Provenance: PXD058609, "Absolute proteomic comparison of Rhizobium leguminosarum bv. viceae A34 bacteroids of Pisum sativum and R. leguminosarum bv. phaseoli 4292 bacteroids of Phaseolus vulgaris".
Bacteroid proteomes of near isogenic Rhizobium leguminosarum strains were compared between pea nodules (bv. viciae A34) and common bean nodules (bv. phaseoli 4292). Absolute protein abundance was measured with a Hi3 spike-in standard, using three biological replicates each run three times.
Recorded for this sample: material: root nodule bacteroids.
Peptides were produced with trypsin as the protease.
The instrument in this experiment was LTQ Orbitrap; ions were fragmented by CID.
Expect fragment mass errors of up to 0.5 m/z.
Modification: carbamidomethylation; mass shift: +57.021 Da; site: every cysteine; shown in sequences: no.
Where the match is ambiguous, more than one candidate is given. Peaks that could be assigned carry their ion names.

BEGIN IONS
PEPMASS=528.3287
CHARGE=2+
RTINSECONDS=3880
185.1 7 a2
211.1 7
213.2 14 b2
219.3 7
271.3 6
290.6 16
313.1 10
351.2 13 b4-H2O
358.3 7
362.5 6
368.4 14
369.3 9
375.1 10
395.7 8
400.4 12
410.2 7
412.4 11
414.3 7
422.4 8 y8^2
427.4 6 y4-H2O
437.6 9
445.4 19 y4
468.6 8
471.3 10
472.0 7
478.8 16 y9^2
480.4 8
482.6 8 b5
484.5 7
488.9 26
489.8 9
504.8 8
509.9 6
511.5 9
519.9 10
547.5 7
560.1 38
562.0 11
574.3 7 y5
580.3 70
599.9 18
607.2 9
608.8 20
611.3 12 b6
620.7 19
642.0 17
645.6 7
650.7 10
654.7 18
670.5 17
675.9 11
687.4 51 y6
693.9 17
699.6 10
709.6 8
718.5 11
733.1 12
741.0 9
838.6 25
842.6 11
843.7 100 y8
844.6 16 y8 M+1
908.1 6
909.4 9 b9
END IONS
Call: VLGVLEGIQK
Posterior probability: 99%
PTMs: none
Theoretical neutral mass: 1054.6386 Da
Bond coverage: 6 of 9
Protein match: Catalase-peroxidase (katG, A0A8G2ML40)
Residues: 504-513
Order not fixed by the main ion series: G3-V4, G7-Q9